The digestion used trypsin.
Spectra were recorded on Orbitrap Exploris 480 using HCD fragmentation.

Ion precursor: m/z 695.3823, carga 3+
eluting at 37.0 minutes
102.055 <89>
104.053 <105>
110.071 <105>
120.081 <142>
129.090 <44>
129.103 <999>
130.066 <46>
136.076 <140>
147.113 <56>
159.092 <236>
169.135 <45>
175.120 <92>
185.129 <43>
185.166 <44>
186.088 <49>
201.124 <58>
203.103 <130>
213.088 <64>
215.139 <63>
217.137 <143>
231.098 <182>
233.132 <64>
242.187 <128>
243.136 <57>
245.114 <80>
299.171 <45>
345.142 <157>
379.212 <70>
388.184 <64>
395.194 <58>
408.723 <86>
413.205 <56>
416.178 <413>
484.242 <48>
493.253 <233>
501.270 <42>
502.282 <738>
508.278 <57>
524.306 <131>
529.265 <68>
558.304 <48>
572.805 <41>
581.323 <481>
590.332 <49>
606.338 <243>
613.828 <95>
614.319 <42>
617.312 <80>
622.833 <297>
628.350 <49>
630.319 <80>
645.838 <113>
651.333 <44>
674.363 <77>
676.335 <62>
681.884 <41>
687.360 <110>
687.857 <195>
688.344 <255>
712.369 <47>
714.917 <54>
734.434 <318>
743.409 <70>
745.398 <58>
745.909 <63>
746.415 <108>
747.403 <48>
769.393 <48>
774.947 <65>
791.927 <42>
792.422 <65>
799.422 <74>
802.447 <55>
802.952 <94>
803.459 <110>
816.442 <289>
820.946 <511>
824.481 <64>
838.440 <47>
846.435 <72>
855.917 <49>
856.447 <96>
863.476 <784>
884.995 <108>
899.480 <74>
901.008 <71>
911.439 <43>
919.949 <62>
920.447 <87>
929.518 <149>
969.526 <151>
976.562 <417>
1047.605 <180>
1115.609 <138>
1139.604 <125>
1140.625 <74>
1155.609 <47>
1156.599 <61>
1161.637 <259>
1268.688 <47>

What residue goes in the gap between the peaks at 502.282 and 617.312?
The separation is 115.030, consistent with aspartate (D) at residue mass 115.027.

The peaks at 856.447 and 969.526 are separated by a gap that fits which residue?
They sit 113.079 apart, and that matches leucine or isoleucine (L/I) (residue mass 113.084).

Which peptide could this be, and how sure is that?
{"SDIKPDLSIWLKADPMVR": "99%"}

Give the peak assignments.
[(104.053, "Imm-M"), (159.092, "Imm-W"), (175.120, "y1"), (408.723, "y7^2"), (413.205, "int PDLS"), (502.282, "y4"), (558.304, "y9^2"), (590.332, "y15^3"), (606.338, "y10-NH3^2"), (617.312, "y5"), (688.344, "y6"), (712.369, "int PDLSIW"), (714.917, "y12^2"), (791.927, "b14^2"), (792.422, "b14^2 iso1"), (799.422, "y7-NH3"), (816.442, "y7"), (820.946, "y14^2"), (838.440, "b8-H2O"), (856.447, "b8"), (884.995, "y15^2"), (929.518, "y8"), (969.526, "b9"), (1115.609, "y9"), (1155.609, "b10"), (1268.688, "b11")]